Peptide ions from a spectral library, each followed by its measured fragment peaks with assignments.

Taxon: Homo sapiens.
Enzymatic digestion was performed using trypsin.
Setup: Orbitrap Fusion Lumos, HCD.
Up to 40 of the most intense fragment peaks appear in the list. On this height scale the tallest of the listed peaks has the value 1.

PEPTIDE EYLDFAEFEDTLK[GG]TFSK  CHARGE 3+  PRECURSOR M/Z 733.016
178.216 1.000
265.119 0.314 (a2)
1053.557 0.253 (y8)
724.401 0.238 (y5)
1182.601 0.233 (y9)
1329.669 0.215 (y10)
938.531 0.203 (y7)
229.117 0.180 (int LD)
482.261 0.167 (y4)
247.107 0.151
837.482 0.146 (y6)
293.114 0.134 (b2)
805.427 0.134
381.216 0.121 (y3)
911.926 0.099
896.919 0.098
334.140 0.098 (int DFA)
1458.718 0.097 (y11)
263.102 0.096 (int DF)
286.782 0.081
175.118 0.081
262.544 0.080
175.084 0.077
256.827 0.076
Certainty: very high, 99%